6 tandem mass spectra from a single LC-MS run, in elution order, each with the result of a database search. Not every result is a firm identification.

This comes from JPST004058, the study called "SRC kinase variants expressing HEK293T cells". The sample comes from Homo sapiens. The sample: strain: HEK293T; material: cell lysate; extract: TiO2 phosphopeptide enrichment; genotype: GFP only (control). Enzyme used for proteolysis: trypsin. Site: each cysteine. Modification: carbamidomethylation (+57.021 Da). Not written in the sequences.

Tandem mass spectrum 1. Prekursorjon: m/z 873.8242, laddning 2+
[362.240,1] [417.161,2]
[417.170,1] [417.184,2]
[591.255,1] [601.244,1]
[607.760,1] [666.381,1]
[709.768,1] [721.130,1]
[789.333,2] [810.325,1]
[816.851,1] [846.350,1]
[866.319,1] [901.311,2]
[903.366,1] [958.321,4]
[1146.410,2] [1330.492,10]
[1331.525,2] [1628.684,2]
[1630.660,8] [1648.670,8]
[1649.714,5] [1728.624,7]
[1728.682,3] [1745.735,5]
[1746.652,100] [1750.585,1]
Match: VDDSPSTSGGSS[+79.9663]DGDQR
Confidence: 0.50
Could also be: VDDSPSTSGGS[+79.9663]SDGDQR (0.40)
Same sequence; the site is what is uncertain.
Measured neutral mass: 1745.634 Da
Peak annotations (best match): b4 = 417.161, b6 = 601.244, b8 = 789.333, b9 = 846.350, y8 = 901.311, b10 = 903.366, y9 = 958.321, y11 = 1146.410, y13 = 1330.492, prec = 1746.652

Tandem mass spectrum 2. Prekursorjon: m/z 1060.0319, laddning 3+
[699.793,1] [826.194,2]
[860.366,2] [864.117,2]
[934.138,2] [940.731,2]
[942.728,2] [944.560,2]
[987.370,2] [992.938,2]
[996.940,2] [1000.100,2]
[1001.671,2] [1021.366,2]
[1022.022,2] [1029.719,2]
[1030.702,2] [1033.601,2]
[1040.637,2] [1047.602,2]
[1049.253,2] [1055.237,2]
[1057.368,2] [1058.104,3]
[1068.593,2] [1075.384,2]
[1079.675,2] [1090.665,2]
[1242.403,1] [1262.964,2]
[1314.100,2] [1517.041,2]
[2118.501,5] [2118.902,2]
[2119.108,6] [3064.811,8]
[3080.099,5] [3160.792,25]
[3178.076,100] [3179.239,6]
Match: DS[+79.9663]GNNSGDQATEEEEGGYSCGTAESHDS[+79.9663]K
Confidence: 0.05
Could also be: DS[+79.9663]GNNSGDQATEEEEGGYSCGTAES[+79.9663]HDSK (0.05); DSGNNS[+79.9663]GDQATEEEEGGYSCGTAESHDS[+79.9663]K (0.05); DSGNNS[+79.9663]GDQATEEEEGGYSCGTAES[+79.9663]HDSK (0.05); none of these (0.80)
Same sequence; the site is what is uncertain.
Measured neutral mass: 3177.074 Da
Peak annotations (best match): prec = 3178.076

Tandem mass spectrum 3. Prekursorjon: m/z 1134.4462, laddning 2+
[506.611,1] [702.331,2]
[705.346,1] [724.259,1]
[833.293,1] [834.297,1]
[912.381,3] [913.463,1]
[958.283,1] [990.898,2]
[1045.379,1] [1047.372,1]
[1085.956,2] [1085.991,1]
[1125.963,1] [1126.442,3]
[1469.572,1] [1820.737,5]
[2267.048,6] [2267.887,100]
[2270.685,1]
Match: SEACPCQPDSGS[+79.9663]PLPAEEEK
Confidence: 0.75
Could also be: SEACPCQPDS[+79.9663]GSPLPAEEEK (0.10)
Same sequence; the site is what is uncertain.
Measured neutral mass: 2266.878 Da
Peak annotations (best match): y6 = 702.331, b7 = 833.293, y17++ = 990.898, b9 = 1045.379, y16 = 1820.737, prec = 2267.887

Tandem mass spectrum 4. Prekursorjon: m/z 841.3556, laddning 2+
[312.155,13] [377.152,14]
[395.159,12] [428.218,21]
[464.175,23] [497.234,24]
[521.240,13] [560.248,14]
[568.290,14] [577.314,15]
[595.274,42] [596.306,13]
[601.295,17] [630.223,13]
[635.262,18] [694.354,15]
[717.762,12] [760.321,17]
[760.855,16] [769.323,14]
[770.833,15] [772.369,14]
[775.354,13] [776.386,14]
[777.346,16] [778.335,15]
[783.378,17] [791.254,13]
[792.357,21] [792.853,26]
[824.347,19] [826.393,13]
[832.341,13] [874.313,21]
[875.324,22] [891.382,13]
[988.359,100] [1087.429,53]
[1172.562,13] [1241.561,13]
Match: GSYSSIVNSSSSS[+79.9663]DPK
Confidence: 0.35
Could also be: GSYSSIVNSSSS[+79.9663]SDPK (0.20); GSYSSIVNSSS[+79.9663]SSDPK (0.20); GSYSSIVNSS[+79.9663]SSSDPK (0.10); none of these (0.15)
Same sequence; the site is what is uncertain.
Measured neutral mass: 1680.697 Da
Peak annotations (best match): b4-H2O = 377.152, b4 = 395.159, y4-H3PO4 = 428.218, b5-H2O = 464.175, b6 = 595.274, y12-H2O++ = 635.262, b7 = 694.354, y14-H2O++ = 760.321, y14++ = 769.323, prec-H3PO4++ = 792.357, prec-H3PO4++ M+1 = 792.853, prec-H2O++ = 832.341, y8 = 874.313, y8 M+1 = 875.324, y9 = 988.359, y10 = 1087.429

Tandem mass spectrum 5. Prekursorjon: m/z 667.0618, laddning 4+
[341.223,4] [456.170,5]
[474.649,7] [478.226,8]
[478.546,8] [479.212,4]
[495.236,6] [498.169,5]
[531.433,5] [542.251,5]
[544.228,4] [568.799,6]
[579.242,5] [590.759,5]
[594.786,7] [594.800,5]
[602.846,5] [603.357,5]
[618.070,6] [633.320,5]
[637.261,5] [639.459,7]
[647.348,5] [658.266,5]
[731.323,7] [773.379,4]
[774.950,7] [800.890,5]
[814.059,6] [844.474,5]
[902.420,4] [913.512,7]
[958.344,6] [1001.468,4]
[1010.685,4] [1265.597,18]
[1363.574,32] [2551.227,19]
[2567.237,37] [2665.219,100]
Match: RAASS[+79.9663]DQLRDNS[+79.9663]PPPAFKPEPPK
Confidence: 0.30
Could also be: RAAS[+79.9663]SDQLRDNS[+79.9663]PPPAFKPEPPK (0.25); none of these (0.45)
Same sequence; the site is what is uncertain.
Measured neutral mass: 2664.218 Da
Peak annotations (best match): y3 = 341.223, b10++ = 590.759, y11++ = 602.846, y14++ = 800.890, y8 = 913.512, b12-H3PO4 = 1363.574

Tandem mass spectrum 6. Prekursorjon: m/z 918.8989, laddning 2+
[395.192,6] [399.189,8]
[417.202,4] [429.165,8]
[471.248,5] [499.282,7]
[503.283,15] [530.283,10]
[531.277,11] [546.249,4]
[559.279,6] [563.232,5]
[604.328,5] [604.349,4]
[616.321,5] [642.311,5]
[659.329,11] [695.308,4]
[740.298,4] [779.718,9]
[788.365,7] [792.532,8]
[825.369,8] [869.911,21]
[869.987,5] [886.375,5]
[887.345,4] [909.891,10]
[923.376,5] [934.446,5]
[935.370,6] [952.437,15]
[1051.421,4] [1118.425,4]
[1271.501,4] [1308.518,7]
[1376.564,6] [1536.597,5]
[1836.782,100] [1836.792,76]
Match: TSLDIEEYS[+79.9663]DTEVQK
Confidence: 0.65
Could also be: TSLDIEEY[+79.9663]SDTEVQK (0.30)
Same sequence; the site is what is uncertain.
Measured neutral mass: 1835.783 Da
Peak annotations (best match): b4-H2O = 399.189, b4 = 417.202, internal-LDIE = 471.248, y4 = 503.283, b5 = 530.283, y5 = 604.328, b6 = 659.329, b7 = 788.365, prec-H3PO4++ = 869.911, prec-H2O++ = 909.891, b9 = 1118.425, prec = 1836.782